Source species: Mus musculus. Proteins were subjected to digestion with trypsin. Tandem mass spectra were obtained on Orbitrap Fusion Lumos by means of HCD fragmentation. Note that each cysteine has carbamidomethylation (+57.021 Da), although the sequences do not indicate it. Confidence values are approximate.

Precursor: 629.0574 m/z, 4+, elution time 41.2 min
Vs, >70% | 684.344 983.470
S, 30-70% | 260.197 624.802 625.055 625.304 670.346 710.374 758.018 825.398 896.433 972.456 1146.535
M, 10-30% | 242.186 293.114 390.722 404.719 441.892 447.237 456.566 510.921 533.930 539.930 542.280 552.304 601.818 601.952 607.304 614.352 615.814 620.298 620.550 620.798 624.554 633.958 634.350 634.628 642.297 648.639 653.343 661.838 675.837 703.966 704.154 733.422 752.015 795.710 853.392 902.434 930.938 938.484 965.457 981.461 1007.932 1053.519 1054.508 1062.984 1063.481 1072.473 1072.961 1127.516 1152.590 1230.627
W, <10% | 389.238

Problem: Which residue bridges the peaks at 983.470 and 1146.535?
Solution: The interval measures 163.065 and matches tyrosine (Y), residue mass 163.063.

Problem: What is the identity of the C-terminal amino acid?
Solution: Lysine, i.e. K.

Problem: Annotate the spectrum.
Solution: 242.186 -> b2 | 260.197 -> y2 | 293.114 -> internal-YE | 389.238 -> y3 | 404.719 -> b7²⁺ | 456.566 -> b11³⁺ | 510.921 -> b12³⁺ | 539.930 -> b13³⁺ | 542.280 -> b9²⁺ | 552.304 -> y4 | 601.952 -> b15³⁺ | 607.304 -> b10-NH3²⁺ | 614.352 -> b5 | 615.814 -> b10²⁺ | 624.554 -> precursor-H2O⁴⁺ | 624.802 -> precursor-NH3⁴⁺ | 625.055 -> precursor-NH3⁴⁺ 13C | 625.304 -> precursor-NH3⁴⁺ 13C2 | 633.958 -> y16³⁺ | 642.297 -> y11²⁺ | 653.343 -> y5 | 675.837 -> b11-NH3²⁺ | 684.344 -> b11²⁺ | 710.374 -> y6 | 752.015 -> b19³⁺ | 758.018 -> y19³⁺ | 795.710 -> y20³⁺ | 825.398 -> y7 | 853.392 -> y14²⁺ | 896.433 -> y8 | 902.434 -> b15²⁺ | 930.938 -> b16²⁺ | 938.484 -> b8-NH3 | 965.457 -> y9-H2O | 972.456 -> b17-H2O²⁺ | 981.461 -> b17²⁺ | 983.470 -> y9 | 1062.984 -> b18²⁺ | 1063.481 -> b18²⁺ 13C | 1072.473 -> y18²⁺ | 1127.516 -> b19²⁺ | 1146.535 -> y10 | 1230.627 -> b10

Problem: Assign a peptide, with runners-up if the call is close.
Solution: {"KLKEN(+0.98)GHFQFHYSADGTYELK": "95%"}

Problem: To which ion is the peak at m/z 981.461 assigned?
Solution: m/z 981.461 is b17²⁺: the first 17 residues (KLKENGHFQFHYSADGT), charge 2+.

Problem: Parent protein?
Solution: Titin (Ttn, A2ASS6), residues 34546 to 34566.

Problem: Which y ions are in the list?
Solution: y2, y3, y4, y5, y6, y7, y8, y9, y10, y11, y14, y16, y18, y19 and y20.

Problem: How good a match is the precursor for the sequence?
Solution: Compared with the calculated m/z (629.0578), the error amounts to -0.7 ppm.